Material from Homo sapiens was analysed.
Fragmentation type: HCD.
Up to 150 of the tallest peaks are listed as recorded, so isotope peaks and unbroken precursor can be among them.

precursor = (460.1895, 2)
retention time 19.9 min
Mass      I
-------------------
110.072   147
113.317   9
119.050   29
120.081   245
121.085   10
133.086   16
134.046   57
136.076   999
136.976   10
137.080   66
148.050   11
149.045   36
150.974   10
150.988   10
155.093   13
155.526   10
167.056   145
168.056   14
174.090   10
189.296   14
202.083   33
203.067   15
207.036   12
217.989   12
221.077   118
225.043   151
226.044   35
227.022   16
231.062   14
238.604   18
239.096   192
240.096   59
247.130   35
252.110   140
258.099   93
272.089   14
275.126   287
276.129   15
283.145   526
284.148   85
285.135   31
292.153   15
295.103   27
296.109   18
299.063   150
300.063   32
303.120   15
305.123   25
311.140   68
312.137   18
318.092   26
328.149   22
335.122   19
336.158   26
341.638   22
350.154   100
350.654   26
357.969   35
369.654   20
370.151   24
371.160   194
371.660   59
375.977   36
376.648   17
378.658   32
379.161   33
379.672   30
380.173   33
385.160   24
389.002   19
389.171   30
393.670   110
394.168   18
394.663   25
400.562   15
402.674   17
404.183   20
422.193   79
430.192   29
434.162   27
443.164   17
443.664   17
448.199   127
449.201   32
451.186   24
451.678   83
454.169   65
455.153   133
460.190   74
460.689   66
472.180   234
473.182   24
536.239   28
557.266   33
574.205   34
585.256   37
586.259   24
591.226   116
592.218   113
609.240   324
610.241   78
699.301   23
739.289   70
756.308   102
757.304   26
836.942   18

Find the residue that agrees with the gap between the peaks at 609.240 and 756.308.
Difference 147.068, in line with phenylalanine (F) (residue mass 147.068).

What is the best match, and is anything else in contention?
YFHHNSD, probability 99%

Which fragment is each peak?
| m/z | ion |
|---|---|
| 136.076 | immonium Y |
| 283.145 | a_2 |
| 609.240 | y_5 |
| 275.126 | internal HH |
| 120.081 | immonium F |
| 472.180 | y_4 |
| 110.072 | immonium H |
| 252.110 | internal HN |
| 455.153 | y_4-NH3 |
| 448.199 | b_3 |
| 221.077 | y_2 |
| 591.226 | y_5-H2O |
| 592.218 | y_5-NH3 |
| 393.670 | b_6++ |
| 756.308 | y_6 |
| 350.154 | b_5++ |
| 284.148 | a_2 13C |
| 451.678 | parent-NH3++ |
| 422.193 | internal FHH |
| 610.241 | y_5 13C |
| 460.190 | parent++ |
| 311.140 | b_2 |
| 460.689 | parent++ 13C |
| 137.080 | immonium Y 13C |
| 454.169 | y_4-H2O |
| 134.046 | y_1 |
| 585.256 | b_4 |
| 247.130 | internal HH-CO |
| 202.083 | internal NS |
| 557.266 | a_4 |
| 378.658 | y_6++ |
| 449.201 | b_3 13C |
| 285.135 | internal FH |
| 389.171 | internal HHN |
| 430.192 | b_3-H2O |
| 536.239 | internal FHHN |
| 350.654 | b_5++ 13C |
| 318.092 | y_3-NH3 |
| 305.123 | y_5++ |
| 586.259 | b_4 13C |
| 473.182 | y_4 13C |
| 385.160 | b_6-NH3++ |
| 451.186 | parent-H2O++ |
| 699.301 | b_5 |
| 341.638 | b_5-NH3++ |
| 369.654 | y_6-H2O++ |
| 335.122 | y_3 |
| 394.168 | b_6++ 13C |
| 276.129 | internal HH 13C |
| 203.067 | y_2-H2O |
| 174.090 | internal NS-CO |
| 121.085 | immonium F 13C |

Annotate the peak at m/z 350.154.
m/z 350.154 is due to b_5++, that is, the first 5 residues (YFHHN), charge 2+.

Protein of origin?
Low affinity immunoglobulin gamma Fc region receptor III-B (FCGR3B, O75015), residues 150 to 156 (not unique: other genes encoding it, 1).